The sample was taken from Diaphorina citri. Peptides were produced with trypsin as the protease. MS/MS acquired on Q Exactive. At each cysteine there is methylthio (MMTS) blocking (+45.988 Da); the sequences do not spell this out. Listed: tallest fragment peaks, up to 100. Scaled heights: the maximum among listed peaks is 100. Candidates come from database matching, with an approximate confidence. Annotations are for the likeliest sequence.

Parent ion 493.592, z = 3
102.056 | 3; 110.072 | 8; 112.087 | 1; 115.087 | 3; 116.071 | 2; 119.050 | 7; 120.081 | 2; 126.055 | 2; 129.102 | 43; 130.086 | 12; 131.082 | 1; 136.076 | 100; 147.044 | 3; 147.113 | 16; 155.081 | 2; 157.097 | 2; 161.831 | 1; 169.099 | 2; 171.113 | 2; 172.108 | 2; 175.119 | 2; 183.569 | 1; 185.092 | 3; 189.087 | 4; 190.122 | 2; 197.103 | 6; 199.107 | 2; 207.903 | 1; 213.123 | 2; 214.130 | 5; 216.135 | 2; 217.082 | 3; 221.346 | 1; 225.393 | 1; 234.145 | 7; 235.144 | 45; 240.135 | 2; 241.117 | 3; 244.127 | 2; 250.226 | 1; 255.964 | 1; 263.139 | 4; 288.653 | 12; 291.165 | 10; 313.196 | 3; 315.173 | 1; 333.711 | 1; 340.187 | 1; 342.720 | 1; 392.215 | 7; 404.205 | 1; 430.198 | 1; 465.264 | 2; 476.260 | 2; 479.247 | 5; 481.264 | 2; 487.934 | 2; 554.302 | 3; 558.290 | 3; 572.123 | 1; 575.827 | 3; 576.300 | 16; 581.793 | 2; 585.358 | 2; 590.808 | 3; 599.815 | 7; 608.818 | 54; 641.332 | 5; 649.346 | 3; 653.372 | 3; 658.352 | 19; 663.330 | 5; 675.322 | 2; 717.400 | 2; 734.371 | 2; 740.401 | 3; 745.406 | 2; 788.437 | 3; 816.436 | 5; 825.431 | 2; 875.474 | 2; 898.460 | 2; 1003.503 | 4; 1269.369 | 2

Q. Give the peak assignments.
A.
- y1, 147.113
- y2, 234.145
- y3, 291.165
- y4, 392.215
- y5, 479.247
- y6, 576.300
- y6++, 288.653
- y7, 663.330
- y8, 734.371
- y11, 1003.503
- y13++, 608.818
- y14++, 658.352
- b2, 263.139
- b4, 476.260
- b7, 745.406
- b8, 816.436
- y1-H2O, 129.102
- y1-NH3, 130.086
- y2-H2O, 216.135
- y6-H2O, 558.290
- y13-H2O++, 599.815
- y14-H2O++, 649.346
- a2, 235.144
- a7, 717.400
- a8, 788.437
- int(VG), 157.097
- int(PT-CO), 171.113
- int(SP), 185.092
- int(ST), 189.087
- int(PT), 199.107
- int(GR), 214.130
- int(TAA), 244.127
- int(VGR), 313.196
- imm(R-NH3), 112.087
- imm(Y), 136.076

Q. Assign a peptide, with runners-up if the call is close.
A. YVGRPTAASPSTGSK
Est. probability: 0.99

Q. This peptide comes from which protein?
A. 2-oxoglutarate dehydrogenase-like, mitochondrial (LOC113470005, A0A3Q0JB39), residues 121 to 135.

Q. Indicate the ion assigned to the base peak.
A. The annotation at m/z 136.076 is imm(Y), which stands for the immonium ion of tyrosine.

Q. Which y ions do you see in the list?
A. y1, y2, y3, y4, y5, y6, y7, y8, y11, y13 and y14.

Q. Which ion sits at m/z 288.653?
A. At m/z 288.653 the ion is y6++, which denotes the last 6 residues (PSTGSK), charge 2+.